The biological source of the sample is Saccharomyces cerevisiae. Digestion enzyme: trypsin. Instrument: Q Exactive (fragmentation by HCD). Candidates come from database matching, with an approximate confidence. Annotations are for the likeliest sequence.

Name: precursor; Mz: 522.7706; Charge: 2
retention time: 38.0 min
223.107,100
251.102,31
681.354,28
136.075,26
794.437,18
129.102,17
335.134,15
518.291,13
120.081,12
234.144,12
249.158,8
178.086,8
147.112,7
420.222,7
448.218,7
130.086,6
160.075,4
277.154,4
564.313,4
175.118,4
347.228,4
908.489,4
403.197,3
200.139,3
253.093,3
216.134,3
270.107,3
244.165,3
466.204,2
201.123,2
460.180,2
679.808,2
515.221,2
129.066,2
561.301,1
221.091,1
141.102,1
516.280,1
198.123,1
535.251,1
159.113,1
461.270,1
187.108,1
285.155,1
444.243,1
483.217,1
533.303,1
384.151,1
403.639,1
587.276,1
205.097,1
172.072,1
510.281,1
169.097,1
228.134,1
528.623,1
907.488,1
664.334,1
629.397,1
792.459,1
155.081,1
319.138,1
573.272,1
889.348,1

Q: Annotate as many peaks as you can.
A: [(147.112, "y(1) +K"), (234.144, "y(2) +S"), (347.228, "y(3) +I"), (461.270, "y(4) +N"), (518.291, "y(5) +G"), (681.354, "y(6) +Y"), (794.437, "y(7) +I"), (251.102, "b(2) +SY"), (129.102, "y(1)-H2O"), (130.086, "y(1)-NH3"), (216.134, "y(2)-H2O"), (444.243, "y(4)-NH3"), (223.107, "a(2)"), (172.072, "internal GN"), (200.139, "internal NI-CO"), (201.123, "internal IS"), (221.091, "internal YG"), (228.134, "internal NI"), (249.158, "internal YI-CO"), (277.154, "internal YI"), (285.155, "internal GNI"), (335.134, "internal YGN"), (448.218, "internal IYGN"), (136.075, "Imm-Y")]

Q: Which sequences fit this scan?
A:
- SYIYGNISK (very strong)

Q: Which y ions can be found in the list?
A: y1, y2, y3, y4, y5, y6 and y7.

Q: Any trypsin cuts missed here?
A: There are none.